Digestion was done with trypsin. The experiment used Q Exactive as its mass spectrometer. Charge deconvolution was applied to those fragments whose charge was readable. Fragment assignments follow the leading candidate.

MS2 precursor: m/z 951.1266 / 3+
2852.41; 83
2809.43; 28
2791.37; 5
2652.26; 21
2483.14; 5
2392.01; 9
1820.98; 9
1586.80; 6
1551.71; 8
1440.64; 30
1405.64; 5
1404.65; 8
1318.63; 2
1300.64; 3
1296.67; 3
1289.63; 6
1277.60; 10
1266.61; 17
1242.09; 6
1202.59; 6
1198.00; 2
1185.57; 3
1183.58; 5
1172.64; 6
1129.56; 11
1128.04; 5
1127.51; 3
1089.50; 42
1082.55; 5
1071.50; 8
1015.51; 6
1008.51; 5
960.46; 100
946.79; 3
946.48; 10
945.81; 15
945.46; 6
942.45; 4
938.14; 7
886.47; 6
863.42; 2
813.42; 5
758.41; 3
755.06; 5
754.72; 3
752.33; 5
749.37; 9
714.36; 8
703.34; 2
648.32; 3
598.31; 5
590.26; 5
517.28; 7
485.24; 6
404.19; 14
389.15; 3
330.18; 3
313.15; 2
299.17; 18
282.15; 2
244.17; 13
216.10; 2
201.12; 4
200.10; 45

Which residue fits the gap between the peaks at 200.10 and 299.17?
The observed gap, 99.07, agrees with the residue mass of valine (V), 99.07.

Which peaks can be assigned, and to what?
200.10 is b2, 201.12 is internal SI, 216.10 is internal NT, 244.17 is y2, 282.15 is b3-NH3, 299.17 is b3, 313.15 is internal PNT, 404.19 is y3, 485.24 is b5, 517.28 is y4, 598.31 is b6, 648.32 is y5, 749.37 is y6, 813.42 is b8, 863.42 is y7, 942.45 is y8-H2O, 945.46 is prec-NH3³⁺, 960.46 is y8, 1071.50 is y9-H2O, 1089.50 is y9, 1127.51 is y19²⁺, 1185.57 is y10-NH3, 1202.59 is y10, 1289.63 is y11, 1300.64 is b12, 1404.65 is y12, 1551.71 is y13, 2652.26 is y23

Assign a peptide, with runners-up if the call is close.
AQVADINTMDKLFDSIEPNTMLC(+57.02)PK
Posterior probability: 0.99